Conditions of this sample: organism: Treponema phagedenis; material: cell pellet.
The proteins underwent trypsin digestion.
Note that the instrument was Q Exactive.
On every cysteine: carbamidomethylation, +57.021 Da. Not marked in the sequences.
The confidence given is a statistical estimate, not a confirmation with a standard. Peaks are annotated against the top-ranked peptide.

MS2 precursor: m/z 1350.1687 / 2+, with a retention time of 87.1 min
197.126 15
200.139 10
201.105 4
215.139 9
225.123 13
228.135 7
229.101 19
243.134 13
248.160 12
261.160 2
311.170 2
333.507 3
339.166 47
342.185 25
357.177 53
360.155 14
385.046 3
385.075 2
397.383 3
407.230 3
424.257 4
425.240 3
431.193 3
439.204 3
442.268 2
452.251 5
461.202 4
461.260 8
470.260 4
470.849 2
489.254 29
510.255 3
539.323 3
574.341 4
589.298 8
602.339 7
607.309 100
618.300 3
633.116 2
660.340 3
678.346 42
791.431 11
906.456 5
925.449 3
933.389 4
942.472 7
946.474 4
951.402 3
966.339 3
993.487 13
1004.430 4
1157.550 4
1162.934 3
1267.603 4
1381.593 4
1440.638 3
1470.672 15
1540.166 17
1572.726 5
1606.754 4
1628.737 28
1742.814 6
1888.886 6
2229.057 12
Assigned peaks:
* 607.309 = y5
* 357.177 = b3
* 339.166 = b3-H2O
* 678.346 = y6
* 489.254 = PMLF internal
* 1628.737 = y15
* 342.185 = IPM internal
* 229.101 = PM internal
* 1470.672 = y13
* 360.155 = PFD internal
* 225.123 = b2-H2O
* 243.134 = b2
* 993.487 = y9
* 248.160 = y2
* 791.431 = y7
* 200.139 = LN-CO internal
* 215.139 = a2
* 589.298 = y5-H2O
* 228.135 = LN internal
* 602.339 = PMLFI internal
* 1888.886 = y17
* 906.456 = y8
* 452.251 = b4-H2O
* 461.202 = PFDT internal
* 201.105 = PM-CO internal
* 470.260 = b4
* 431.193 = APFD internal
* 660.340 = y6-H2O
* 510.255 = y4
* 261.160 = LF internal
* 442.268 = a4
Interpretation: ELNIPMLFIGTGEQYSDIAPFDTK 99%
PTMs: none; Molecular formula: C123H187N27O39S; Calculated mass: 2698.3200 Da; Error: +1.0 ppm; Explained intensity: 77%; Source protein: Signal recognition particle-docking protein FtsY (ftsY, A0A0B7GXF9); Neutral mass: 2698.323 Da; Order taken from the database: E1-L2, P5-L7, F8-I9, G10-T11, G12-Y15, F21-D22, T23-K24